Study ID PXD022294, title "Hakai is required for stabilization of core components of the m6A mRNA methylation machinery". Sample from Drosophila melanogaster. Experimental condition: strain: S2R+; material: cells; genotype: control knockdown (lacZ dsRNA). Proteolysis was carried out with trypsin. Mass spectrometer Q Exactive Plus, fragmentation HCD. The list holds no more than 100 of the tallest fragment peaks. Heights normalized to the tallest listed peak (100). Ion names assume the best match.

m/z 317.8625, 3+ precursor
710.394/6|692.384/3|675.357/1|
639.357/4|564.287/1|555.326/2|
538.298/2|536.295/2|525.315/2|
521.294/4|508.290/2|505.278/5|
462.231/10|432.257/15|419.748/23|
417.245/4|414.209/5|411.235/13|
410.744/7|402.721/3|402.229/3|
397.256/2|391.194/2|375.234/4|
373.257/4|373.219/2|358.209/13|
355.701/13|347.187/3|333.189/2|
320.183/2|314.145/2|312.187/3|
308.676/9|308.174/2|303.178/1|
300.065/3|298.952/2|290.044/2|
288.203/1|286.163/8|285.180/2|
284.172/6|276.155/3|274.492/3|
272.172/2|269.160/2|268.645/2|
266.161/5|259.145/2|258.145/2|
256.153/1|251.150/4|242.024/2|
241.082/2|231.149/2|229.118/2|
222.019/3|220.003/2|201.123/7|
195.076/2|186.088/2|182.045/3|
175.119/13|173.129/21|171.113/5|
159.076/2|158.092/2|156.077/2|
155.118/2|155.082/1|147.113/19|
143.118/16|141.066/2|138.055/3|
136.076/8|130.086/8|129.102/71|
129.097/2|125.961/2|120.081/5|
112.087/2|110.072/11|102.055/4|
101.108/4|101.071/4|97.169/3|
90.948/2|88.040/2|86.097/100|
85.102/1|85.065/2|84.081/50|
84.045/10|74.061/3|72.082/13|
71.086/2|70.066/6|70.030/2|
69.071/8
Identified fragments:
ion	m/z
y1	147.11
y1++	74.06
y2	284.17
y3	397.26
y4	525.32
y5	639.36
y5++	320.18
y6	710.39
y6++	355.70
y7++	419.75
b5	555.33
y1-H2O	129.10
y1-NH3	130.09
y2-H2O	266.16
y4-NH3	508.29
y6-NH3++	347.19
y7-NH3++	411.24
b5-NH3	538.30
b5-H2O++	269.16
parent-NH3+++	312.19
internal-ANQ	314.15
imm(Q-NH3)	84.05
imm(K-NH3)	84.08
imm(L/I)	86.10
imm(Q)	101.07
imm(K)	101.11
imm(H)	110.07
Assignment: IKANQLHK
Confidence: firm, 99%
Chemical formula: C42H74N14O11; Theoretical neutral mass: 950.5661 Da; Error: -0.5 ppm; Explained intensity: 56%; Cleavages seen: 7 of 7; Source protein: E3 ubiquitin-protein ligase Bre1 (Bre1, Q9VRP9); Species: Drosophila melanogaster